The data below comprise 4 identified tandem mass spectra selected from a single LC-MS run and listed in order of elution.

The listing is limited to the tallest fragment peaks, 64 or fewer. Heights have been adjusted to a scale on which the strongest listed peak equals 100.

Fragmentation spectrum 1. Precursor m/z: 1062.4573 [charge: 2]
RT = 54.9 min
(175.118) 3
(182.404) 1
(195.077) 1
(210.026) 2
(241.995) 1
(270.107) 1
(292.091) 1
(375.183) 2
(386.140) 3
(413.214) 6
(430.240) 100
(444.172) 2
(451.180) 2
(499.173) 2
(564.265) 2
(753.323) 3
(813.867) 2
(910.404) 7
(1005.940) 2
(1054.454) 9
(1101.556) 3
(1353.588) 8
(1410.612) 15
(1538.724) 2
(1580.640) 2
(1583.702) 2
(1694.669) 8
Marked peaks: 175.12 is y1, 195.08 is b2-NH3, 270.11 is int PDG, 413.21 is y4-NH3, 430.24 is y4, 444.17 is int PWC(cam), 499.17 is b5, 753.32 is b8-H2O, 1054.45 is b10, 1353.59 is y11, 1410.61 is y12, 1694.67 is b15
Likeliest peptide: NPDGDSKGPWC(cam)YTTDPGTR, 90%
Chemical formula: C89H130N26O33S; Theoretical neutral mass: 2122.9014 Da; Intensity explained: 82%; Neutral mass: 2122.900 Da

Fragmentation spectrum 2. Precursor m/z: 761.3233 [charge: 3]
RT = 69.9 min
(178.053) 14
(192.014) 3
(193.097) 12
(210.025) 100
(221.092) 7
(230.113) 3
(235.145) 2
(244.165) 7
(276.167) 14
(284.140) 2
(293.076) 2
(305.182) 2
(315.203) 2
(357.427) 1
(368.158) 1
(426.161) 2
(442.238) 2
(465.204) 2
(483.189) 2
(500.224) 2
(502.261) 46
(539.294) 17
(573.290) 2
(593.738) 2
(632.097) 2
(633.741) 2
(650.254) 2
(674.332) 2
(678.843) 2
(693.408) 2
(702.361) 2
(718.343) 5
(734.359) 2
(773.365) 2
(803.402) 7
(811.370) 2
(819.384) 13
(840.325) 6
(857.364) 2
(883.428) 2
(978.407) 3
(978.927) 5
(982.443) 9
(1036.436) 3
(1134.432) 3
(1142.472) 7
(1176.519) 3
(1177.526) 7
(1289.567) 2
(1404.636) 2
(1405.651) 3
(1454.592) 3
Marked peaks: 276.17 is y2, 502.26 is y4, 718.34 is y6, 819.38 is y7, 840.33 is b7-NH3, 857.36 is b7, 978.41 is y15^2+, 982.44 is y8, 1142.47 is y9
Likeliest peptide: NPDNERMPWC(cam)YTTDPETR, 90%
Chemical formula: C95H140N28O34S2; Theoretical neutral mass: 2280.9528 Da; Intensity explained: 30%; Neutral mass: 2280.948 Da

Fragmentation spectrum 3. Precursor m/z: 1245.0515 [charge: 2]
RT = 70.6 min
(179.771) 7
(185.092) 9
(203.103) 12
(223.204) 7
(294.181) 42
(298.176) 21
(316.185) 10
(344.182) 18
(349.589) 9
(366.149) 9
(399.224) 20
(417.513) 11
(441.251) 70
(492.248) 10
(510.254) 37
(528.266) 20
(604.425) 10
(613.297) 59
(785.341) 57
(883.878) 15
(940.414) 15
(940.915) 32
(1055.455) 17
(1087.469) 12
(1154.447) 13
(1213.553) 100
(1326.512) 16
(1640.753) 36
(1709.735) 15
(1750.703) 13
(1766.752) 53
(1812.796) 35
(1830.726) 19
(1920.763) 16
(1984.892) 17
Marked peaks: 185.09 is b2-H2O, 203.10 is b2, 294.18 is y2, 298.18 is b3-H2O, 316.19 is b3, 344.18 is int ITE, 399.22 is b4-H2O, 441.25 is y3, 528.27 is b5-H2O, 613.30 is y5, 785.34 is y7, 1087.47 is y24^2+, 1640.75 is b20-CH4SO, 1709.74 is y20-CH4SO, 1766.75 is y21-CH4SO, 1830.73 is y21
Likeliest peptide: TTITELGGGGGGGGGGM(ox)RGDGDGDFFK, 90%
Chemical formula: C102H157N31O40S; Theoretical neutral mass: 2488.0925 Da; Intensity explained: 55%; Neutral mass: 2488.088 Da

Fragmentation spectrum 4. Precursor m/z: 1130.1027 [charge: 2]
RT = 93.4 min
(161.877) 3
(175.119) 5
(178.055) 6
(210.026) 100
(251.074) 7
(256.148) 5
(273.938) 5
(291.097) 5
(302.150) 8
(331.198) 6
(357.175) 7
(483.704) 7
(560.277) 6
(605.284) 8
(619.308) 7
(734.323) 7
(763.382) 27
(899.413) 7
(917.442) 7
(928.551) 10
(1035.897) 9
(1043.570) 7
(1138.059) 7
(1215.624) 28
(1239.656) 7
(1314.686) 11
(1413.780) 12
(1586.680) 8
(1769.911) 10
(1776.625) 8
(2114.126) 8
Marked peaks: 175.12 is y1, 302.15 is b3-H2O, 357.18 is int DIQ, 605.28 is b6, 928.55 is y8, 1043.57 is y9, 1215.62 is y11, 1314.69 is y12, 1413.78 is y13, 1769.91 is y16
Likeliest peptide: FTAAVDIQVVGDDLTVTNPKR, 90%
Chemical formula: C99H163N27O33; Theoretical neutral mass: 2258.1907 Da; Intensity explained: 29%; Neutral mass: 2258.191 Da

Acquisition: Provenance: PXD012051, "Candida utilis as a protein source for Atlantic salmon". The sample was prepared from Salmo salar. Plasma diluted to 40 µg protein, in-solution trypsin digestion, ZipTip C18 cleanup; nanoLC on 50 cm Acclaim PepMap C18 coupled to Q Exactive, DDA top-10 HCD, label-free MS1 quantification with MaxQuant. Peptides were generated by digestion with trypsin. The mass spectrometer used for acquisition was Q Exactive.